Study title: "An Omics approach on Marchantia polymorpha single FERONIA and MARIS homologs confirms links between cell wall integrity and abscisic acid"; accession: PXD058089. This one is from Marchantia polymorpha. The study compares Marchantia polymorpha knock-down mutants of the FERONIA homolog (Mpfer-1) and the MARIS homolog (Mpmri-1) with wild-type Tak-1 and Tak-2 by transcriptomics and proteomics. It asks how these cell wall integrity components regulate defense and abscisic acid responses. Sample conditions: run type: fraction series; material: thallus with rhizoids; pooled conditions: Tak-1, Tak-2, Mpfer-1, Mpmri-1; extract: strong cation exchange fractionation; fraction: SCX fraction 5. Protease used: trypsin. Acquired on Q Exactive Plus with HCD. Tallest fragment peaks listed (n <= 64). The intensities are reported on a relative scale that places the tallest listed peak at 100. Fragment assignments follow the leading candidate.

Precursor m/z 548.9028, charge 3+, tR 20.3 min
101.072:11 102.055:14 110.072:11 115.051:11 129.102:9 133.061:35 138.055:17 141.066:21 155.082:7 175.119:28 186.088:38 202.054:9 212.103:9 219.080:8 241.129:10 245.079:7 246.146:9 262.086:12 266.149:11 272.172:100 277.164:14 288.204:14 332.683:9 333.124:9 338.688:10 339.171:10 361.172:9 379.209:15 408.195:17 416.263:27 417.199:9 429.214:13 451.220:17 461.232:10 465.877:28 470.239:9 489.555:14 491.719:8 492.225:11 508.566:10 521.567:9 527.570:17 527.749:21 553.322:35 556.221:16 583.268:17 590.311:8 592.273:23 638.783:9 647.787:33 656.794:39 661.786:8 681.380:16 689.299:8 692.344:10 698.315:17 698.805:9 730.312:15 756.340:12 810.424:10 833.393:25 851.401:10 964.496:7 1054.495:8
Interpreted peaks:
101.072,imm Q
102.055,imm E
110.072,imm H
115.051,b2
175.119,y1
186.088,b3
277.164,y4²⁺
288.204,y2
332.683,y5-NH3²⁺
333.124,b4
379.209,HQL internal
416.263,y3
461.232,y7-H2O²⁺
470.239,y7²⁺
527.570,precursor-CH4SO³⁺
527.749,y8²⁺
553.322,y4
583.268,y9-H2O²⁺
592.273,y9²⁺
647.787,y10-H2O²⁺
656.794,y10²⁺
681.380,y5
698.315,y11-CH4SO²⁺
730.312,y11²⁺
810.424,y6
1054.495,y8
Assignment: GGAM(+15.99)EEDEEQHQLR, 0.99
Modifications: oxidation on M4; Elemental formula: C64H101N21O28S; Error: +1.2 ppm; Precursor neutral mass: 1643.687 Da; Stretches of unproven order: none